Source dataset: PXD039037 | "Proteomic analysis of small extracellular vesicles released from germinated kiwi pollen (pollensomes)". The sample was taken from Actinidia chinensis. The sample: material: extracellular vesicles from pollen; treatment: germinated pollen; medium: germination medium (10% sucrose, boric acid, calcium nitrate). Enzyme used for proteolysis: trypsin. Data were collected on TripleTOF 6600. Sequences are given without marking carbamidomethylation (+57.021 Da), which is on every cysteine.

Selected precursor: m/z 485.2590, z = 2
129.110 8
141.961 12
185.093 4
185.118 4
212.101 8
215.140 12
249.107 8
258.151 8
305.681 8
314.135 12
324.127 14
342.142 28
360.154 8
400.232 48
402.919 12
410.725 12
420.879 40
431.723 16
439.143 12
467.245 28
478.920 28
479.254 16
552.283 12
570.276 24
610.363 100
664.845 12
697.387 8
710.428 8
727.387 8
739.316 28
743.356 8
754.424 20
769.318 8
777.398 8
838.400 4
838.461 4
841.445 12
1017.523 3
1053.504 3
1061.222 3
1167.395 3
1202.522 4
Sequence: AGSGSPIPQR (prob. 0.99)
Modifications: none | Monoisotopic mass: 968.5039 Da | Share of listed intensity explained: 44% | Bonds covered: 5 of 9 | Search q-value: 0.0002 | From protein: ADP-ribosylation factor GTPase-activating protein (CEY00_Acc22530, A0A2R6Q2T0) | Residues: 220-229 | Protein's organism: Actinidia chinensis | Order not shown by the fragments: A1-G2, P6-I7, P8-R10
Matched peaks:
y3	400.232
y5	610.363
y5 2+	305.681
y6	697.387
y7	754.424
y8	841.445
b5	360.154
b7	570.276
b5-H2O	342.142
b7-H2O	552.283
b9-H2O	777.398